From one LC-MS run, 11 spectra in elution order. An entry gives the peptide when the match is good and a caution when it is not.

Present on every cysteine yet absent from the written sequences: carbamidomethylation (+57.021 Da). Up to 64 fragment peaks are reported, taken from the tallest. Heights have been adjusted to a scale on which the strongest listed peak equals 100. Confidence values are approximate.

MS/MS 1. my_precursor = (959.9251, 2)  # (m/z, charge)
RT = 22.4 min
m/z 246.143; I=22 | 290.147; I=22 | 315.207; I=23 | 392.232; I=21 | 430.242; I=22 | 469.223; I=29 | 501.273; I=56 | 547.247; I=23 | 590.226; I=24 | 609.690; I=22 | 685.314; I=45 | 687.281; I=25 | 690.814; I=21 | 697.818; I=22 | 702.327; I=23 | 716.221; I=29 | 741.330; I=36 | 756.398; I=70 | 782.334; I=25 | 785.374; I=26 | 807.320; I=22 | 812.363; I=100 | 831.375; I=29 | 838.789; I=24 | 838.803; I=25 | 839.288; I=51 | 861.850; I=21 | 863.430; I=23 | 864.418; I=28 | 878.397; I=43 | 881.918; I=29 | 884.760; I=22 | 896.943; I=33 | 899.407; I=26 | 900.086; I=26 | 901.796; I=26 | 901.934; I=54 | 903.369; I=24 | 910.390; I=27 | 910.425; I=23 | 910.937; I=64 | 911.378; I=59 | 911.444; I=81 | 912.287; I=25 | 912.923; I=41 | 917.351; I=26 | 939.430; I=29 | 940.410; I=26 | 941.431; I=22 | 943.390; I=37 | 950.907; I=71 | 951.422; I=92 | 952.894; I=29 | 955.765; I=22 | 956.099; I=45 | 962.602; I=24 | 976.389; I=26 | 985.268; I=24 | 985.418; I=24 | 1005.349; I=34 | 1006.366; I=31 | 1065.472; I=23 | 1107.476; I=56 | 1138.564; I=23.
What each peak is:
430.242  y4
501.273  y5 +A
756.398  y8 +PGT
1107.476  y11 +PSS(+79.97)
290.147  b3 +AAF
547.247  b5 +QE
741.330  b7 +HG
812.363  b8 +A
702.327  y15-H3PO4^2+
1065.472  b11-H3PO4
910.937  precursor-H3PO4^2+
950.907  precursor-H2O^2+
911.444  precursor-H3PO4^2+ isotope
Proposed peptide: AAFQEHGAPSS(+79.97)PGTAPASR (confidence 80%); else AAFQEHGAPS(+79.97)SPGTAPASR (confidence 5%)
The peaks do not settle the modification site.
Neutral mass: 1917.836 Da

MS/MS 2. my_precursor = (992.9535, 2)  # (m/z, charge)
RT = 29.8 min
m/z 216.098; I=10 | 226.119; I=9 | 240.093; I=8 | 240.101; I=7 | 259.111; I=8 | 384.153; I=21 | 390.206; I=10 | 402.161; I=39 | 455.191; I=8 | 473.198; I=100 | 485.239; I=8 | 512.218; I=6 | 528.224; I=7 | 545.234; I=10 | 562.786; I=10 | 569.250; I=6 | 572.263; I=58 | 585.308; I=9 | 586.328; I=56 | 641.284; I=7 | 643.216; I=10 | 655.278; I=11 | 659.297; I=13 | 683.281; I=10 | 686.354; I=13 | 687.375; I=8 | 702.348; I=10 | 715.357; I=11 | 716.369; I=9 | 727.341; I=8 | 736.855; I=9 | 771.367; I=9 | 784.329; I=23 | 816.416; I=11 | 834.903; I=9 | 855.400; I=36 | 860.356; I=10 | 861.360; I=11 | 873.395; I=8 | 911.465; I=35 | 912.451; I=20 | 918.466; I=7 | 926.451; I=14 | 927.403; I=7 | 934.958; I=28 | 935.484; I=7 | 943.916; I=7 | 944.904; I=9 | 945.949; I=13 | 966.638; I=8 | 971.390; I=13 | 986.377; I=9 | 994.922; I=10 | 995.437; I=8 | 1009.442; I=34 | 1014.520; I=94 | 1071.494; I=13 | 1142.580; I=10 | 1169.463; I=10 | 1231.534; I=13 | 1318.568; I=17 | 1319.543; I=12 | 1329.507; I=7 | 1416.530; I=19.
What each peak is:
390.206  y3 +SQR
586.328  y5 +PV
816.416  y7 +TE
1014.520  y9 +PT
1142.580  y10 +Q
971.390  b9
562.786  y10-H2O^2+
927.403  y17-H2O^2+
485.239  b6-H3PO4
873.395  b9-H3PO4
1071.494  b11-H3PO4
216.098  internal SGA
Proposed peptide: ISGASS(+79.97)PYQPTTEPVSQR (confidence 40%); else ISGAS(+79.97)SPYQPTTEPVSQR (confidence 30%)
The peaks do not settle the modification site.
Neutral mass: 1983.892 Da

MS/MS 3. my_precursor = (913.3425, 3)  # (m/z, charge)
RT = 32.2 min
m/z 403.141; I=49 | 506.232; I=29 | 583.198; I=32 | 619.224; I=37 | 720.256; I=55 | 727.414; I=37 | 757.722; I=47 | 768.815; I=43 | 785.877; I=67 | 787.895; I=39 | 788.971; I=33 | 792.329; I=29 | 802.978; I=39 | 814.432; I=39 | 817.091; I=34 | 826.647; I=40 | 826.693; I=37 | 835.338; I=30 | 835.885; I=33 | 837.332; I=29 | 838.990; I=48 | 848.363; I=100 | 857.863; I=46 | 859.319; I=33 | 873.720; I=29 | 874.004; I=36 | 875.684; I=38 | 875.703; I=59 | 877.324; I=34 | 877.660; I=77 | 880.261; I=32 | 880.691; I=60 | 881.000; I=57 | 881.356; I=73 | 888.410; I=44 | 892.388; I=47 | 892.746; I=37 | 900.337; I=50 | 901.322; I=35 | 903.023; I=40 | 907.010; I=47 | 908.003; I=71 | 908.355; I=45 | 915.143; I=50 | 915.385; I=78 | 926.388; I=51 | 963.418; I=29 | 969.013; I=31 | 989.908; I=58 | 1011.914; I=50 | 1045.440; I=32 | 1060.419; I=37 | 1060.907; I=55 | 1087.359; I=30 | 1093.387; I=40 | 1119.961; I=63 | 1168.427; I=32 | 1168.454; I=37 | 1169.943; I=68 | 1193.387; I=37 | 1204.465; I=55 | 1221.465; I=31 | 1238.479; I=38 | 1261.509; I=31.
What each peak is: none
Proposed peptide: no peptide assigned
Neutral mass: 2737.006 Da

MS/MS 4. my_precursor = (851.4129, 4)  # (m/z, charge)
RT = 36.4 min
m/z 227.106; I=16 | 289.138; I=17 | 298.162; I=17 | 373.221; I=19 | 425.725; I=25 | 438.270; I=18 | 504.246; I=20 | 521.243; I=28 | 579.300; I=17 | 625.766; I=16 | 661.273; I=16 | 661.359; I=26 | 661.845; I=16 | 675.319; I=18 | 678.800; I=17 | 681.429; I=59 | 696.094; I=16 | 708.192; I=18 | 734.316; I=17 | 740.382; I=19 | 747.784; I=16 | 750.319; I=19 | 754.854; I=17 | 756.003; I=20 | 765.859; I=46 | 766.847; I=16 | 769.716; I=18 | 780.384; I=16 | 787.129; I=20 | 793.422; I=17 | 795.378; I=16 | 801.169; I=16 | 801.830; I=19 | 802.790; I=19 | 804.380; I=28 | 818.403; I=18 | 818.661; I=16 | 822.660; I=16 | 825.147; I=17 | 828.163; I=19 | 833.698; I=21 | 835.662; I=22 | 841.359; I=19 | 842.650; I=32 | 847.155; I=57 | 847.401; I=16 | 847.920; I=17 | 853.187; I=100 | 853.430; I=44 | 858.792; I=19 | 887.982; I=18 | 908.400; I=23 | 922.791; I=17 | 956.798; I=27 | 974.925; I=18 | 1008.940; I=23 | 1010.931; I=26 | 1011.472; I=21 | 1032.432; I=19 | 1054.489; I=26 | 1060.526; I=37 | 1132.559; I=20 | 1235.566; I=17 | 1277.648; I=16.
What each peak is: none
Proposed peptide: no reliable match
Neutral mass: 3401.622 Da

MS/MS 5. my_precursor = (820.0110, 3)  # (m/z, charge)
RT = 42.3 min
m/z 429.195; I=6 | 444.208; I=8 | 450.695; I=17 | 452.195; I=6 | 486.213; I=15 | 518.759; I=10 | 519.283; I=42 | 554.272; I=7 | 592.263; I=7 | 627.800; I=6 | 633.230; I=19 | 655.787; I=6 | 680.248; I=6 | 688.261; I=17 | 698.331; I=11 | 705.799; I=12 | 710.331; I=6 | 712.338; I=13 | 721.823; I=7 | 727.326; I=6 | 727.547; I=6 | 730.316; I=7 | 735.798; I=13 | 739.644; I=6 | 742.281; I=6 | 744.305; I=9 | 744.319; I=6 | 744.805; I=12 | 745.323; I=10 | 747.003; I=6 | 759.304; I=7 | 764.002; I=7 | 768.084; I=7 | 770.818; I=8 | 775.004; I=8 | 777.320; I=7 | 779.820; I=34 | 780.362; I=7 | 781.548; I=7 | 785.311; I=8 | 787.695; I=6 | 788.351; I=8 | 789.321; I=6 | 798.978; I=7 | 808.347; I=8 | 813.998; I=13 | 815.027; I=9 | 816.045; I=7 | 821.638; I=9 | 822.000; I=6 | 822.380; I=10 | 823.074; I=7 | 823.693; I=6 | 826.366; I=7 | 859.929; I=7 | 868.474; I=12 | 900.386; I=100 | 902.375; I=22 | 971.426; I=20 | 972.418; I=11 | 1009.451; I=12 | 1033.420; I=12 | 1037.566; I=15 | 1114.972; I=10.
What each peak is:
633.230  y5
900.386  y8 +PGI
450.695  y8^2+
971.426  y9 +A
486.213  y9^2+
744.305  b13^2+
779.820  b14^2+ +A
785.311  y7-H2O
735.798  b13-NH3^2+
770.818  b14-H2O^2+
813.998  precursor-H2O^3+
429.195  internal EDAI
744.805  b13^2+ isotope
Proposed peptide: ETYGGS(+79.97)DLREDAIAPGISEHTC (confidence 25%); else ETY(+79.97)GGSDLREDAIAPGISEHTC (confidence 20%); else ET(+79.97)YGGSDLREDAIAPGISEHTC (confidence 15%)
The peaks do not settle the modification site.
Neutral mass: 2457.011 Da

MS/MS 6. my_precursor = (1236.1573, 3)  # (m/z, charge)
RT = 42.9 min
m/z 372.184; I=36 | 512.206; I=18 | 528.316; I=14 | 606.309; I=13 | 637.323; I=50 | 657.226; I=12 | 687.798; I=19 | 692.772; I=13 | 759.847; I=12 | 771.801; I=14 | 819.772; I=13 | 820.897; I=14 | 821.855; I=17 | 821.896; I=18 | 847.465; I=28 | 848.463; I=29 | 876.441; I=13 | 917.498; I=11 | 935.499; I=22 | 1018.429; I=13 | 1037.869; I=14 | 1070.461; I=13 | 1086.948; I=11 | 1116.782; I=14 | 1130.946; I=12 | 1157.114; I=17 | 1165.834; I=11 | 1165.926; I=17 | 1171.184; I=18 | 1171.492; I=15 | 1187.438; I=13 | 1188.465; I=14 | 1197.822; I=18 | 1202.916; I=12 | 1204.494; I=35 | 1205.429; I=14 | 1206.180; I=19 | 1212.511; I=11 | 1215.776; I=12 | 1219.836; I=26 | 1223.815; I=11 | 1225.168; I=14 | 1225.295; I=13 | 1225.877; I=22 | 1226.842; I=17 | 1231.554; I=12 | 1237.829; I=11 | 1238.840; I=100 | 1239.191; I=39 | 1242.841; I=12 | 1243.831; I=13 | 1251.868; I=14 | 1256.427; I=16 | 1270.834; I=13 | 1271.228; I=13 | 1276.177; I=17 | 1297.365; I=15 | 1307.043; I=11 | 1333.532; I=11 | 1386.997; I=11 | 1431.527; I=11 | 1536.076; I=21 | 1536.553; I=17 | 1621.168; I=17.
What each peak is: none
Proposed peptide: no peptide assigned
Neutral mass: 3705.450 Da

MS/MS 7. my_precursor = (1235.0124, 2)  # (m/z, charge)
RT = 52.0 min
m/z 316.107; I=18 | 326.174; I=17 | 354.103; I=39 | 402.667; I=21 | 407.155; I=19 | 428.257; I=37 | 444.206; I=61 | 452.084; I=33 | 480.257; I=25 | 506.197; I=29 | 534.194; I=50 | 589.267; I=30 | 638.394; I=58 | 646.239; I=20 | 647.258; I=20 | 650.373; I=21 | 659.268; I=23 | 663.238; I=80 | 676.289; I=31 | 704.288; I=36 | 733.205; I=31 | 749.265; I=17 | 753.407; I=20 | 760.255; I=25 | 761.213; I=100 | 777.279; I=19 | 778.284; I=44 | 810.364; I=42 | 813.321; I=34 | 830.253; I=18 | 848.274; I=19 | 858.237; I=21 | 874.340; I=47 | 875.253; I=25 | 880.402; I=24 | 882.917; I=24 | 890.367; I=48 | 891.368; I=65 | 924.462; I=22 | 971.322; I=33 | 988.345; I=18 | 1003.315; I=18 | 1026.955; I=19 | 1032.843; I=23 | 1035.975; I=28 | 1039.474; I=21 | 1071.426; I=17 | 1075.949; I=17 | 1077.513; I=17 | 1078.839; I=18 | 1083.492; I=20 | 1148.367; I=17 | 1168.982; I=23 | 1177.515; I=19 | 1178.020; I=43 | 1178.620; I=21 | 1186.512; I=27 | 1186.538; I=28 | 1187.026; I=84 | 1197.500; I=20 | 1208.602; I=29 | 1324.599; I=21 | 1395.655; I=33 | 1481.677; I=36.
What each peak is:
444.206  y5
810.364  y8 +HTQ
1208.602  y12
1481.677  y15 +SAD
761.213  b5
875.253  b6 +N
988.345  b7 +L
1197.500  b21^2+
1075.949  y20-NH3^2+
534.194  b4-H3PO4
663.238  b5-H3PO4
777.279  b6-H3PO4
858.237  b6-NH3
890.367  b7-H3PO4
971.322  b7-NH3
407.155  internal YEN
480.257  internal LHTQ
Proposed peptide: WDS(+79.97)YENLSADGEVLHTQGPVDG (confidence 90%)
Mods: phosphorylation on S3
Formula: C103H150N27O42P
Bond coverage: 7 of 21
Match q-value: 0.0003
Neutral mass: 2468.010 Da

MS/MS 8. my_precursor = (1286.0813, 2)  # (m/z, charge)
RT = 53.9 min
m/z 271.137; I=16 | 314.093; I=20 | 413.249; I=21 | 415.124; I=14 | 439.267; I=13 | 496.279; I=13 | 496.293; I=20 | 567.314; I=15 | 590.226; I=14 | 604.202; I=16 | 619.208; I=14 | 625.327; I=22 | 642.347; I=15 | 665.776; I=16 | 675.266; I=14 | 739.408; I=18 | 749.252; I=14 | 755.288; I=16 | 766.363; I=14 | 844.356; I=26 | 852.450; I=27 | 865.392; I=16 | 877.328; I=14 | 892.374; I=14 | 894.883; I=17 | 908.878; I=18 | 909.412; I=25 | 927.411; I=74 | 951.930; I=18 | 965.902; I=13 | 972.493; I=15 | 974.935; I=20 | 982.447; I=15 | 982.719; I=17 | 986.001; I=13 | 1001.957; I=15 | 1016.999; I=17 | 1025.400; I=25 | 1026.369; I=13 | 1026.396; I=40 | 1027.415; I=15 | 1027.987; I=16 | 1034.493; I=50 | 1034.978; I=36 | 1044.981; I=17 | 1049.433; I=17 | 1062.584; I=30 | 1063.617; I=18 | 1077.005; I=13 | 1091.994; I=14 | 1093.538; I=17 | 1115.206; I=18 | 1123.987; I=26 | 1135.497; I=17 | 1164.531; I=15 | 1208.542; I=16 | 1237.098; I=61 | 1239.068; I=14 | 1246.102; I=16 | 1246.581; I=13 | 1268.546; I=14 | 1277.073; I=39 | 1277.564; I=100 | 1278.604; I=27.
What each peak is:
439.267  y4
496.293  y5 +G
625.327  y6 +E
852.450  y8 +NL
1062.584  y10 +PL
1034.493  y18^2+
1091.994  y19^2+ +D
1025.400  b9
755.288  b13^2+
1208.542  b22^2+
927.411  b9-H3PO4
908.878  b16-NH3^2+
1164.531  b21-NH3^2+
1237.098  precursor-H3PO4^2+
1277.073  precursor-H2O^2+
1277.564  precursor-NH3^2+
567.314  internal PLNLE
Proposed peptide: EATSDPSRT(+79.97)PEEEPLNLEGLVAH (confidence 40%); else EATSDPS(+79.97)RTPEEEPLNLEGLVAH (confidence 25%)
The peaks do not settle the modification site.
Neutral mass: 2570.148 Da

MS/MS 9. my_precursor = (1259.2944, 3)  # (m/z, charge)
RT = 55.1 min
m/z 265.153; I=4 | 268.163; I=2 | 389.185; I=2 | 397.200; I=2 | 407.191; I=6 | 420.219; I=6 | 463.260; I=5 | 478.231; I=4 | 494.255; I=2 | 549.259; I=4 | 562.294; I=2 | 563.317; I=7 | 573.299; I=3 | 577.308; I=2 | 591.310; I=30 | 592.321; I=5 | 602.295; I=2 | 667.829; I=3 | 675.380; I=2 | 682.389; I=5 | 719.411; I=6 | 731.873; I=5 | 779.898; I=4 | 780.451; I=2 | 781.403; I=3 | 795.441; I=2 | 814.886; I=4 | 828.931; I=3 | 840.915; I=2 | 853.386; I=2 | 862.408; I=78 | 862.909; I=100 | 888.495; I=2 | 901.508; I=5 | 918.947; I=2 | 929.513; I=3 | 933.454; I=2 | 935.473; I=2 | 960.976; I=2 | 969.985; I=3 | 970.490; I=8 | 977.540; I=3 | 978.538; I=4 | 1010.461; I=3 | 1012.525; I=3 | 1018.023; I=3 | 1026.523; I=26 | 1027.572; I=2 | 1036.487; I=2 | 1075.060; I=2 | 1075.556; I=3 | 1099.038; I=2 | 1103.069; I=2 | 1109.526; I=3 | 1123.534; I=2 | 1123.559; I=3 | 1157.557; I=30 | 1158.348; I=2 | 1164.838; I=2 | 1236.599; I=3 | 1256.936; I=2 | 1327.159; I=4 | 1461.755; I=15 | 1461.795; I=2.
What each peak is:
420.219  y4
549.259  y5 +E
933.454  y9
862.408  y17^2+
918.947  y18^2+ +L
1157.557  y23^2+
675.380  b7
1010.461  b10 +PS(+79.97)A
1123.559  b11 +L
1461.755  b15
779.898  b16^2+ +P
969.985  b20^2+
1026.523  b21^2+ +L
1075.060  b22^2+ +P
853.386  y17-H2O^2+
463.260  b5-H2O
602.295  b12-NH3^2+
682.389  b15-H3PO4^2+
960.976  b20-H2O^2+
977.540  b21-H3PO4^2+
1018.023  b21-NH3^2+
268.163  internal PLG
407.191  internal PPPD
478.231  internal PPPDA
494.255  internal PPDAL
591.310  internal PPPDAL
862.909  y17^2+ isotope
970.490  b20^2+ isotope
1075.556  b22^2+ isotope
Proposed peptide: KPPGTPPPS(+79.97)ALPLGAPPPDALPPGPTPEDSPSLETGSR picked at isotope +1 (confidence 50%); else KPPGT(+79.97)PPPSALPLGAPPPDALPPGPTPEDSPSLETGSR picked at isotope +1 (confidence 30%)
The peaks do not settle the modification site.
Neutral mass: 3774.861 Da (M+1 peak)

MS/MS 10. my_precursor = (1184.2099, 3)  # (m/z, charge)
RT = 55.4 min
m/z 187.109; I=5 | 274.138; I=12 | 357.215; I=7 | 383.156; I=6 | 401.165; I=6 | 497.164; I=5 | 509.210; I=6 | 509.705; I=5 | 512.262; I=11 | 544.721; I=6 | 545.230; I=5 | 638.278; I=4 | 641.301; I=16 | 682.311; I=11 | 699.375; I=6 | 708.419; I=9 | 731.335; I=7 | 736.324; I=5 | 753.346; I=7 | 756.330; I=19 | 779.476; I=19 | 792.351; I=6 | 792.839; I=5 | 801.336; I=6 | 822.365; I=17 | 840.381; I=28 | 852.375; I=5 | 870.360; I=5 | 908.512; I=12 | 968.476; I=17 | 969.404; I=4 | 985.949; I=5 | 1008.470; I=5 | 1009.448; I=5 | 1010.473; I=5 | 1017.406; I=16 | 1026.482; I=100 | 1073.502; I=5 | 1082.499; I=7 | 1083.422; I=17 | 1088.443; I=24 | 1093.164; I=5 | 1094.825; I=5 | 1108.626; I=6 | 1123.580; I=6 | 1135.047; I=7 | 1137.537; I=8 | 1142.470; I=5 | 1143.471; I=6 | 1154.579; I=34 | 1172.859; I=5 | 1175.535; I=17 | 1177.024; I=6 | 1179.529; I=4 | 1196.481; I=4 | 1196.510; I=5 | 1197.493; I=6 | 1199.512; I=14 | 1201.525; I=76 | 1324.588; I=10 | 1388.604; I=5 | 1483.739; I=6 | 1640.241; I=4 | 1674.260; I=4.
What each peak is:
187.109  y2 +PA
274.138  y3 +S
731.335  y8
1026.482  y11 +PPT
1154.579  y12 +K
1483.739  y15 +TDL
1175.535  y23^2+
512.262  b4
641.301  b5 +E
756.330  b6 +D
870.360  b7 +N
1017.406  b8 +M(+15.99)
509.210  b8^2+
1088.443  b9 +A
544.721  b9^2+
1201.525  b10 +L
1142.470  b20^2+
1008.470  y11-H2O
1009.448  y11-NH3
1137.537  y12-NH3
1010.473  y20-NH3^2+
852.375  b7-H2O
792.351  b14-H3PO4^2+
1674.260  b31-NH3^2+
357.215  internal DLK
Proposed peptide: HNLFEDNM(+15.99)ALPSES(+79.97)VSSLTDLKPPTGSNQASPA (confidence 25%); else HNLFEDNM(+15.99)ALPSESVS(+79.97)SLTDLKPPTGSNQASPA (confidence 20%); else HNLFEDNM(+15.99)ALPSESVSS(+79.97)LTDLKPPTGSNQASPA (confidence 20%); else HNLFEDNM(+15.99)ALPS(+79.97)ESVSSLTDLKPPTGSNQASPA (confidence 20%)
The peaks do not settle the modification site.
Neutral mass: 3549.608 Da

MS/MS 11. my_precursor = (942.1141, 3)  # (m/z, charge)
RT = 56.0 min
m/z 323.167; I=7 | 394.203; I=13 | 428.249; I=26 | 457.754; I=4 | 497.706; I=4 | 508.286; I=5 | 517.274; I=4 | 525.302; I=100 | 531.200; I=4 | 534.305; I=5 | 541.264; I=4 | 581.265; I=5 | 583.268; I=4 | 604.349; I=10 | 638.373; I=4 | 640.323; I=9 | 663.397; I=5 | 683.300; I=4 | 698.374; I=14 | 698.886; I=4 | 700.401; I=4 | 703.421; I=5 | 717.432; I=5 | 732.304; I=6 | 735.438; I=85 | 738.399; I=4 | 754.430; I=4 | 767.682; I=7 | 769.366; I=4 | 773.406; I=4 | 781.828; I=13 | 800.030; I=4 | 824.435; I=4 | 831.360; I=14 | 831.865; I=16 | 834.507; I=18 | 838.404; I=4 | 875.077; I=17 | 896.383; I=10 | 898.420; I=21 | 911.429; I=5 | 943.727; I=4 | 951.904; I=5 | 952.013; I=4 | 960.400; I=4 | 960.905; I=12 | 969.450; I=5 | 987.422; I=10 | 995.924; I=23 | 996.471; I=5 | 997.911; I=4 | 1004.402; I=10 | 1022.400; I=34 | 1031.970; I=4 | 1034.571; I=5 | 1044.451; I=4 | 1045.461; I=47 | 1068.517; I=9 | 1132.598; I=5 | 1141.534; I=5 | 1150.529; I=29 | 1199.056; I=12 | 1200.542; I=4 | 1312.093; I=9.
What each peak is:
428.249  y4
525.302  y5 +P
735.438  y7 +PL
834.507  y8 +V
1022.400  b8
732.304  b12^2+
781.828  b13^2+ +V
831.360  b14^2+ +V
960.400  b16^2+ +EE
995.924  b17^2+ +A
1045.461  b18^2+ +V
1150.529  b20^2+ +PL
1199.056  b21^2+ +P
581.265  b5-H3PO4
683.300  b12-H3PO4^2+
911.429  b16-H3PO4^2+
951.904  b16-NH3^2+
987.422  b17-NH3^2+
996.471  b18-H3PO4^2+
1141.534  b20-H2O^2+
541.264  internal PSEQV
831.865  b14^2+ isotope
Proposed peptide: ERPES(+79.97)PM(+15.99)VPSEQVVEEAVPLPPQAL (confidence 90%)
Mods: phosphorylation on S5 and oxidation on M7
Formula: C120H195N30O44PS
Bond coverage: 9 of 24
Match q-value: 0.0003
Neutral mass: 2823.320 Da

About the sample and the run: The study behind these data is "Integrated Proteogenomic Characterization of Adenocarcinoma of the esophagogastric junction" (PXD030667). Sample: Homo sapiens. Tissue ground in liquid nitrogen, Triton X-100 lysis, TCA precipitation, trypsin digestion; IMAC phosphopeptide enrichment for phosphoproteome; nanoElute nanoLC on 25 cm C18 column, timsTOF Pro in PASEF mode. Digestion enzyme: trypsin.